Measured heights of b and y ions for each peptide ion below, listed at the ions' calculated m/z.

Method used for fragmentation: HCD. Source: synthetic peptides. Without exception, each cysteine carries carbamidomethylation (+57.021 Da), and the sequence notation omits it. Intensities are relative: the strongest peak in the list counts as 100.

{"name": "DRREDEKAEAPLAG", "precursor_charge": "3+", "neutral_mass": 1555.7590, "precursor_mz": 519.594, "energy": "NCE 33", "peakList": [[147.0764,53,"y2"],[214.6219,1,"b3++"],[260.1605,1,"y3"],[279.1432,2,"b4++"],[336.6566,14,"b5++"],[357.2133,6,"y4"],[428.2365,3,"b3"],[465.2254,7,"b7++"],[500.7440,4,"b8++"],[500.7509,4,"y10++"],[557.2791,3,"b4"],[565.2653,21,"b9++"],[565.2722,21,"y11++"],[600.7838,100,"b10++"],[643.3228,3,"y12++"],[649.3102,19,"b11++"],[672.3060,5,"b5"],[705.8522,67,"b12++"],[741.3708,1,"b13++"]]}

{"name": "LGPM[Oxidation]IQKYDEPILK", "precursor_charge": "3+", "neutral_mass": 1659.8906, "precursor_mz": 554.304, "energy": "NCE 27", "peakList": [[147.1128,12,"y1"],[171.1128,15,"b2"],[235.6705,1,"y4++"],[260.1969,9,"y2"],[268.1656,1,"b3"],[373.2809,1,"y3"],[415.2010,7,"b4"],[439.2369,5,"y7++"],[470.3337,14,"y4"],[474.2546,2,"b8++"],[503.2844,10,"y8++"],[528.2850,6,"b5"],[531.7681,3,"b9++"],[567.3137,4,"y9++"],[596.2894,3,"b10++"],[599.3763,9,"y5"],[623.8557,9,"y10++"],[644.8157,9,"b11++"],[656.3436,7,"b6"],[697.3734,12,"y11++"],[701.3578,5,"b12++"],[714.4033,25,"y6"],[745.8998,62,"y12++"],[757.8998,2,"b13++"],[774.4105,100,"y13++"],[784.4386,2,"b7"],[877.4666,18,"y7"],[1005.5615,5,"y8"],[1062.5288,1,"b9"],[1133.6201,2,"y9"],[1191.5714,2,"b10"],[1246.7042,2,"y10"],[1288.6241,1,"b11"],[1401.7083,1,"b12"]]}

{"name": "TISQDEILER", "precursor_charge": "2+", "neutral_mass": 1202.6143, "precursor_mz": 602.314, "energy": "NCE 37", "peakList": [[175.1190,28,"y1"],[215.1390,24,"b2"],[302.1711,2,"b3"],[304.1616,8,"y2"],[417.2456,15,"y3"],[530.3297,20,"y4"],[545.2566,3,"b5"],[659.3723,32,"y5"],[774.3992,33,"y6"],[787.3832,1,"b7"],[902.4578,9,"y7"],[989.4898,100,"y8"],[1029.5099,1,"b9"],[1102.5739,1,"y9"]]}

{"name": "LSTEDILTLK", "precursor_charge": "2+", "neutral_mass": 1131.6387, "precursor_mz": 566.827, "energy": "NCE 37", "peakList": [[147.1128,53,"y1"],[201.1234,52,"b2"],[260.1969,42,"y2"],[302.1711,1,"b3"],[361.2445,100,"y3"],[431.2137,17,"b4"],[466.7686,1,"y8++"],[474.3286,69,"y4"],[546.2406,20,"b5"],[587.4127,44,"y5"],[659.3246,7,"b6"],[702.4396,76,"y6"],[831.4822,48,"y7"],[873.4564,1,"b8"],[932.5299,47,"y8"],[1019.5619,51,"y9"]]}

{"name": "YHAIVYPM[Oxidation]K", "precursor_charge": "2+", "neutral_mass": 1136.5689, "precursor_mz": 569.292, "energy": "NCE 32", "peakList": [[147.1128,8,"y1"],[294.1482,5,"y2"],[301.1295,100,"b2"],[372.1666,38,"b3"],[374.1949,2,"b6++"],[391.2010,61,"y3"],[422.7213,1,"b7++"],[485.2507,10,"b4"],[487.7600,32,"y8++"],[554.2643,14,"y4"],[584.3191,15,"b5"],[653.3327,10,"y5"],[747.3824,14,"b6"],[766.4167,15,"y6"],[837.4539,38,"y7"],[844.4352,1,"b7"],[974.5128,1,"y8"],[991.4706,1,"b8"]]}

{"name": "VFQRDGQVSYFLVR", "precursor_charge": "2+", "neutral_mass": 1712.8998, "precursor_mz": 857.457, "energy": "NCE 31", "peakList": [[175.1190,100,"y1"],[274.1874,11,"y2"],[531.3038,11,"b4"],[534.3398,12,"y4"],[592.3090,11,"y10++"],[646.3307,57,"b5"],[664.3251,11,"b11++"],[784.4352,32,"y6"],[883.5036,15,"y7"],[930.4792,11,"b8"],[1068.5836,76,"y9"],[1180.5746,29,"b10"],[1183.6106,47,"y10"],[1327.6429,13,"b11"],[1539.7954,16,"b13"]]}

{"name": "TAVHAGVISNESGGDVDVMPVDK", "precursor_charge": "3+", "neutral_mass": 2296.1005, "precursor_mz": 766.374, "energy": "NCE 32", "peakList": [[147.1128,3,"y1"],[173.0921,5,"b2"],[262.1397,22,"y2"],[272.1605,1,"b3"],[318.6768,1,"b7++"],[361.2082,5,"y3"],[375.2189,2,"b8++"],[409.2194,11,"b4"],[418.7349,2,"b9++"],[451.7362,1,"y8++"],[458.2609,100,"y4"],[475.7563,2,"b10++"],[480.2565,12,"b5"],[537.2780,13,"b6"],[540.2776,8,"b11++"],[566.2712,2,"y11++"],[583.7936,2,"b12++"],[589.3014,30,"y5"],[636.3464,42,"b7"],[640.8151,1,"b14++"],[688.3698,14,"y6"],[698.3286,4,"b15++"],[747.8628,1,"b16++"],[749.4304,35,"b8"],[803.3968,37,"y7"],[805.3763,3,"b17++"],[836.4625,11,"b9"],[902.4652,14,"y8"],[950.5054,11,"b10"],[1017.4921,7,"y9"],[1018.4913,2,"b21++"],[1074.5135,11,"y10"],[1079.5480,12,"b11"],[1131.5350,21,"y11"],[1166.5801,4,"b12"],[1218.5671,18,"y12"],[1223.6014,2,"b13"],[1280.6229,1,"b14"],[1347.6096,2,"y13"],[1395.6499,5,"b15"],[1461.6526,1,"y14"],[1609.7452,2,"b17"]]}

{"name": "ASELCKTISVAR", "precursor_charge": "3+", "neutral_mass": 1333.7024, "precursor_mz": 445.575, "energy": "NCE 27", "peakList": [[159.0764,28,"b2"],[175.1190,17,"y1"],[216.6319,5,"y4++"],[246.1561,14,"y2"],[273.1739,2,"y5++"],[288.1190,7,"b3"],[323.6978,1,"y6++"],[345.2245,22,"y3"],[387.7452,6,"y7++"],[401.2031,2,"b4"],[432.2565,100,"y4"],[467.7606,52,"y8++"],[524.3026,56,"y9++"],[545.3406,27,"y5"],[588.8239,65,"y10++"],[632.3399,77,"y11++"],[646.3882,41,"y6"],[689.3287,5,"b6"],[774.4832,17,"y7"],[790.3763,18,"b7"],[934.5139,7,"y8"]]}

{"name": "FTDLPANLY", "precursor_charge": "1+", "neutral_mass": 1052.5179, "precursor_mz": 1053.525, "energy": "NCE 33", "peakList": [[182.0812,1,"y1"],[249.1234,12,"b2"],[295.1652,10,"y2"],[364.1503,100,"b3"],[409.2082,10,"y3"],[477.2344,14,"b4"],[480.2453,5,"y4"],[574.2871,6,"b5"],[577.2980,75,"y5"],[645.3243,7,"b6"],[690.3821,4,"y6"],[759.3672,13,"b7"],[872.4512,5,"b8"]]}

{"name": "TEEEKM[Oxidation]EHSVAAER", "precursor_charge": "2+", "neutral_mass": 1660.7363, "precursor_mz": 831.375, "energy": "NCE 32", "peakList": [[175.1190,43,"y1"],[231.0975,67,"b2"],[360.1401,44,"b3"],[446.2358,62,"y4"],[489.1827,68,"b4"],[545.3042,36,"y5"],[587.2877,48,"y10++"],[632.3362,94,"y6"],[651.8090,66,"y11++"],[716.3303,57,"y12++"],[769.3951,79,"y7"],[898.4377,100,"y8"],[1045.4731,64,"y9"]]}